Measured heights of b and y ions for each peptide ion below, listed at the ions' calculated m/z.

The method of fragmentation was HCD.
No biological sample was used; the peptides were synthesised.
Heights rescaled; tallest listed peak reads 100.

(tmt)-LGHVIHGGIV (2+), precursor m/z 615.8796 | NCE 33
231.170: 2 (y2+); 343.254: 5 (b1+); 375.247: 7 (b5++); 400.276: 3 (b2+);
443.777: 34 (b6++); 472.287: 28 (b7++); 482.272: 33 (y5+); 500.798: 100 (b8++);
537.335: 27 (b3+); 557.340: 55 (b9++); 595.356: 5 (y6+); 636.403: 47 (b4+);
694.425: 2 (y7+); 749.487: 60 (b5+); 831.484: 1 (y8+); 886.546: 5 (b6+);
888.505: 2 (y9+); 1000.589: 1 (b8+)

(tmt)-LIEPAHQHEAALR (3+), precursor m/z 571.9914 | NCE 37
175.119: 42 (y1+); 288.203: 4 (y2+); 343.254: 26 (b1+); 348.693: 16 (y6++);
359.240: 4 (y3+); 412.722: 2 (y7++); 430.277: 35 (y4+); 445.768: 17 (b6++);
456.338: 27 (b2+); 481.252: 21 (y8++); 509.798: 17 (b7++); 516.770: 3 (y9++);
559.320: 48 (y5+); 565.297: 20 (y10++); 578.327: 6 (b8++); 585.381: 83 (b3+);
629.818: 1 (y11++); 642.849: 11 (b9++); 678.367: 11 (b10++); 682.434: 20 (b4+);
686.360: 3 (y12++); 696.379: 87 (y6+); 713.886: 9 (b11++); 753.471: 100 (b5+);
824.437: 50 (y7+); 890.530: 15 (b6+); 961.496: 12 (y8+); 1018.588: 8 (b7+);
1032.533: 5 (y9+); 1129.586: 11 (y10+); 1258.629: 1 (y11+)

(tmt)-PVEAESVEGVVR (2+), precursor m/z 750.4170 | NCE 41
175.119: 100 (y1+); 274.187: 9 (y2+); 373.256: 4 (y3+); 426.291: 26 (b2+);
430.277: 77 (y4+); 555.334: 42 (b3+); 559.320: 9 (y5+); 626.371: 28 (b4+);
658.388: 6 (y6+); 745.420: 36 (y7+); 755.414: 35 (b5+); 842.446: 46 (b6+);
874.463: 9 (y8+); 941.514: 13 (b7+); 945.500: 33 (y9+); 1070.557: 16 (b8+);
1074.543: 20 (y10+); 1127.578: 26 (b9+); 1173.611: 12 (y11+); 1226.647: 5 (b10+)

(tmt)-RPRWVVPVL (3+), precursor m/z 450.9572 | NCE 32
132.102: 18 (y1+); 320.216: 3 (b3++); 328.223: 3 (y3+); 386.271: 1 (b1+);
413.256: 11 (b4++); 462.790: 14 (b5++); 512.324: 100 (b6++); 560.851: 19 (b7++);
610.385: 35 (b8++)

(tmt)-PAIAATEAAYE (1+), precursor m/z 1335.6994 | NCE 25
398.260: 16 (b2+); 511.344: 41 (b3+); 582.381: 41 (b4+); 653.418: 42 (b5+);
754.466: 32 (b6+); 883.509: 57 (b7+); 954.546: 71 (b8+); 1025.583: 100 (b9+);
1188.646: 53 (b10+)

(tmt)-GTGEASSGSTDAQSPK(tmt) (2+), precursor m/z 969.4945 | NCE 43
287.192: 14 (b1+); 376.276: 29 (y1+); 388.239: 13 (b2+); 445.261: 15 (b3+);
473.328: 100 (y2+); 560.361: 30 (y3+); 574.303: 50 (b4+); 645.341: 23 (b5+);
688.419: 5 (y4+); 732.373: 18 (b6+); 759.456: 19 (y5+); 819.405: 12 (b7+);
874.483: 3 (y6+); 876.426: 9 (b8+); 963.458: 8 (b9+); 1064.506: 4 (b10+);
1179.533: 28 (b11+); 1250.570: 4 (b12+); 1378.628: 5 (b13+)

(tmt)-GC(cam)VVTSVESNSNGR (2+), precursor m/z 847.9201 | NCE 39
175.119: 29 (y1+); 232.140: 15 (y2+); 287.192: 32 (b1+); 346.183: 12 (y3+);
433.215: 15 (y4+); 447.222: 100 (b2+); 546.291: 88 (b3+); 634.290: 68 (y6+);
645.359: 76 (b4+); 746.407: 41 (b5+); 763.333: 18 (y7+); 833.439: 53 (b6+);
862.401: 15 (y8+); 932.507: 21 (b7+); 949.433: 29 (y9+); 1050.481: 53 (y10+);
1061.550: 35 (b8+); 1148.582: 9 (b9+); 1149.549: 41 (y11+); 1248.618: 18 (y12+);
1262.625: 9 (b10+); 1408.649: 9 (y13+)

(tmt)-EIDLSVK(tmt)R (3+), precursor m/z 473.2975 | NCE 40
175.119: 42 (y1+); 266.692: 3 (y2++); 316.226: 3 (y3++); 359.213: 35 (b1+);
359.742: 5 (y4++); 416.284: 83 (y5++); 472.297: 15 (b2+); 473.798: 4 (y6++);
530.340: 11 (y7++); 532.377: 1 (y2+); 587.324: 100 (b3+); 622.387: 13 (b7++);
700.408: 15 (b4+); 718.477: 4 (y4+); 787.440: 18 (b5+); 831.561: 3 (y5+);
886.508: 5 (b6+); 946.588: 4 (y6+); 1059.672: 3 (y7+)

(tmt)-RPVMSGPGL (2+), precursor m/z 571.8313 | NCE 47
132.102: 13 (y1+); 189.123: 14 (y2+); 286.176: 100 (y3+); 357.220: 20 (b4++);
386.271: 74 (b1+); 400.736: 26 (b5++); 429.247: 38 (b6++); 430.230: 4 (y5+);
477.773: 18 (b7++); 483.324: 7 (b2+); 506.284: 11 (b8++); 582.393: 17 (b3+);
713.433: 16 (b4+); 757.391: 4 (y8+); 800.465: 24 (b5+); 857.486: 44 (b6+);
954.539: 3 (b7+); 1011.561: 4 (b8+)

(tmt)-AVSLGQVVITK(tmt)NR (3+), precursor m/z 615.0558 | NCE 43
145.085: 3 (y2++); 175.119: 50 (y1+); 289.162: 13 (y2+); 301.207: 75 (b1+);
323.714: 4 (y3++); 374.237: 11 (y4++); 400.276: 57 (b2+); 430.779: 9 (y5++);
480.314: 14 (y6++); 487.308: 95 (b3+); 529.848: 10 (y7++); 593.877: 3 (y8++);
600.392: 73 (b4+); 622.388: 15 (y9++); 646.420: 9 (y3+); 657.413: 64 (b5+);
678.930: 7 (y10++); 722.446: 23 (y11++); 747.467: 29 (y4+); 771.980: 12 (y12++);
785.472: 100 (b6+); 835.024: 11 (b12++); 860.552: 42 (y5+); 884.540: 36 (b7+);
959.620: 36 (y6+); 983.609: 12 (b8+); 1058.688: 15 (y7+); 1096.693: 4 (b9+);
1186.747: 4 (y8+); 1243.768: 18 (y9+); 1356.852: 3 (y10+); 1443.885: 3 (y11+)

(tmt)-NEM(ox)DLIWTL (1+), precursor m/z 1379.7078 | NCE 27
344.213: 7 (b1+); 473.256: 10 (b2+); 620.291: 6 (b3+); 735.318: 37 (b4+);
848.402: 44 (b5+); 961.486: 100 (b6+); 1147.566: 41 (b7+); 1248.613: 22 (b8+)